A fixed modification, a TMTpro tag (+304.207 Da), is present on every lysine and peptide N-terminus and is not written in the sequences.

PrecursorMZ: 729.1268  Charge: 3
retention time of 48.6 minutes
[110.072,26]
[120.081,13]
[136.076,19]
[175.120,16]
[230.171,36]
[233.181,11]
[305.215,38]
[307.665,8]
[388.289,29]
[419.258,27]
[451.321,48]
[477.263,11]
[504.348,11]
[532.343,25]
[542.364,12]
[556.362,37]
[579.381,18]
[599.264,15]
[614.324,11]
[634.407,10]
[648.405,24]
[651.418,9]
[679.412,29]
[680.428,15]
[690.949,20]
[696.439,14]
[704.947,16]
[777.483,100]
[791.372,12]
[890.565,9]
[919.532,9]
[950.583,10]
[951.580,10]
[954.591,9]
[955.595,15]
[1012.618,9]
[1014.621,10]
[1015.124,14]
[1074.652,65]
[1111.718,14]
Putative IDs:
#1 NLFKPSLPTQK, 0.99
Mods: only the fixed ones; Chemical formula: C83[13C]21H172N18[15N]6O25; Monoisotopic mass: 2184.3452 Da; Bonds covered: 9 of 10; Precursor neutral mass: 2184.359 Da; Residues whose order the peaks leave open: P5-S6
What each peak is: 120.081 is imm(F); 305.215 is intact tag; 419.258 is b1; 451.321 is y1; 504.348 is a2; 532.343 is b2; 556.362 is b4^2+; 579.381 is y2; 648.405 is b6^2+; 651.418 is a3; 679.412 is b3; 680.428 is y3; 696.439 is b7-NH3^2+; 704.947 is b7^2+; 777.483 is y4; 890.565 is y5; 1074.652 is y7; 1111.718 is b4

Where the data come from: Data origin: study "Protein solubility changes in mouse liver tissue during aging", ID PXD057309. Source organism: Mus musculus. The sample: run type: fraction series; material: liver; fraction: 22. Proteins were subjected to digestion with trypsin. Tandem mass spectra were obtained on Orbitrap Exploris 480 by means of HCD fragmentation.